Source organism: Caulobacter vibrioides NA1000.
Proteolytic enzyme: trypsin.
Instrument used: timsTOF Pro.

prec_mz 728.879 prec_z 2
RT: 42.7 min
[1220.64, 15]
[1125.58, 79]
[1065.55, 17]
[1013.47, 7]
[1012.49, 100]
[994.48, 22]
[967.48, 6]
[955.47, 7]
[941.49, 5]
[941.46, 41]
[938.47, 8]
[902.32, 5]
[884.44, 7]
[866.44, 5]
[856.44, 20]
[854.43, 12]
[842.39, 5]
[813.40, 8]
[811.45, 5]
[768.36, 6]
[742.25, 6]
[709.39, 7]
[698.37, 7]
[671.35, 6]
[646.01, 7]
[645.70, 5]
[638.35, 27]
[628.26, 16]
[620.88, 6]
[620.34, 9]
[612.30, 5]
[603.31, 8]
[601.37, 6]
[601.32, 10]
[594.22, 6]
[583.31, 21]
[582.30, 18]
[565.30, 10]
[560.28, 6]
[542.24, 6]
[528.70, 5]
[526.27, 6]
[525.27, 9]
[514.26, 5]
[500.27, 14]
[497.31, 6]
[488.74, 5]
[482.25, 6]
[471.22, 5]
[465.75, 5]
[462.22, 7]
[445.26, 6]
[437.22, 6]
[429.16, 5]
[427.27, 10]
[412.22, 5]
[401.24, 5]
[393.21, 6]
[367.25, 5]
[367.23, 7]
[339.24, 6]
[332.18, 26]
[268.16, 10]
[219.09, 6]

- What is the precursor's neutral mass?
  1455.743 Da, from (m/z − 1.00728) × 2.

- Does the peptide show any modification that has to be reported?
  No.

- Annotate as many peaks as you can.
  1012.49 → b11
1125.58 → b12
941.46 → b10
332.18 → y3
994.48 → b11-18
583.31 → b6-18
856.44 → y9
1220.64 → b13-18
500.27 → b5
601.32 → b6
813.40 → b8
884.44 → b9
698.37 → b7
367.23 → b4-18
445.26 → y4
219.09 → y2
429.16 → DTPD internal
866.44 → b9-18

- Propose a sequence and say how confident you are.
  VATIDTPDAGAILAE
Estimated probability: 99%

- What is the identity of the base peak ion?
  mz=1012.49; ion=b11; description=the first 11 residues (VATIDTPDAGA), charge 1+

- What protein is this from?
  Hydroxyacylglutathione hydrolase (gloB, A0A0H3C4Z8), residues 27 to 41.